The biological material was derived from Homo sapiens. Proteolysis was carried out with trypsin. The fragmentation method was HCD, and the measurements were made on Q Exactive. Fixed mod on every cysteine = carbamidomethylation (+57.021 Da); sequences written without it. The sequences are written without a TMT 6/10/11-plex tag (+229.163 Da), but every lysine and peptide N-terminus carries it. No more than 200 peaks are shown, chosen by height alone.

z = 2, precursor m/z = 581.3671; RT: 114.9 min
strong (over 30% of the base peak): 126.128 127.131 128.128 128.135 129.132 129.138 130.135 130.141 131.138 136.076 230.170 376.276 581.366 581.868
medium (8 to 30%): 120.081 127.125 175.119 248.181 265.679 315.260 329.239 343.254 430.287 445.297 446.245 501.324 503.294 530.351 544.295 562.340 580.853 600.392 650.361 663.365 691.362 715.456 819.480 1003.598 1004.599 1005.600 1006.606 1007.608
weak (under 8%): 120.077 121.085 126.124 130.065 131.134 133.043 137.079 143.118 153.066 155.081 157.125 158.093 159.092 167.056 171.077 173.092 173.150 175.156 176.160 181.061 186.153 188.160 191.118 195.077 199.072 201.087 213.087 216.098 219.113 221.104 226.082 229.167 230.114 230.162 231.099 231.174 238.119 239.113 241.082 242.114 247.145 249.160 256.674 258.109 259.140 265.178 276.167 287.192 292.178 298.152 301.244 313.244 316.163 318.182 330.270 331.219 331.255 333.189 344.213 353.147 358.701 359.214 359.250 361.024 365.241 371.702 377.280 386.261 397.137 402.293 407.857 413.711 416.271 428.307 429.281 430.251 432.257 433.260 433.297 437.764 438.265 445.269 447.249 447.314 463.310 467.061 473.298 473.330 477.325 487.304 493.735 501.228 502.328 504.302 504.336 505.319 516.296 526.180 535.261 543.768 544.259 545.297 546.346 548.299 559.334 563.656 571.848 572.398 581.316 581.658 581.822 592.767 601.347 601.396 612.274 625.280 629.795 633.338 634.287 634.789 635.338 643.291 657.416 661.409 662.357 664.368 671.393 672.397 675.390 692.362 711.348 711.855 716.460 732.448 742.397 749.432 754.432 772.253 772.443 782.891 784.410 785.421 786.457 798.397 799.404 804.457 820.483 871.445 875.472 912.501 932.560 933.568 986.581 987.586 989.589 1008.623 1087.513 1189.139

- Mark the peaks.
  y1 +K = 376.28 | y2 +E = 505.32 | y3 +G = 562.34 | y4 +V = 661.41 | y5 +A = 732.45 | y6 +S = 819.48 | b1 +L = 343.25 | b2 +S = 430.29 | b3 +A = 501.32 | b4 +V = 600.39 | b5 +G = 657.42 | b6 +E = 786.46 | y1-NH3 = 359.25 | y2-H2O = 487.30 | a1 = 315.26 | a2 = 402.29 | a3 = 473.33 | a4 = 572.40 | precursor++ = 581.37 | whole tag = 230.17 | reporter ion = 126.12 | reporter ion = 126.13 | reporter ion = 127.13 | reporter ion = 127.13 | reporter ion = 128.13 | reporter ion = 128.14 | reporter ion = 129.13 | reporter ion = 129.14 | reporter ion = 130.14 | reporter ion = 130.14 | reporter ion = 131.13 | reporter ion = 131.14 | whole tag isotope = 231.17 | y1 isotope = 377.28 | b3 isotope = 502.33 | precursor++ isotope = 581.87 | b4 isotope = 601.40 | y6 isotope = 820.48

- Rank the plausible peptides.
  LSAVGEK, firm

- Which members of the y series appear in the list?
  y1, y2, y3, y4, y5 and y6.

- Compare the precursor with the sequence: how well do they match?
  Compared with the calculated m/z (581.3658), the error amounts to +2.2 ppm.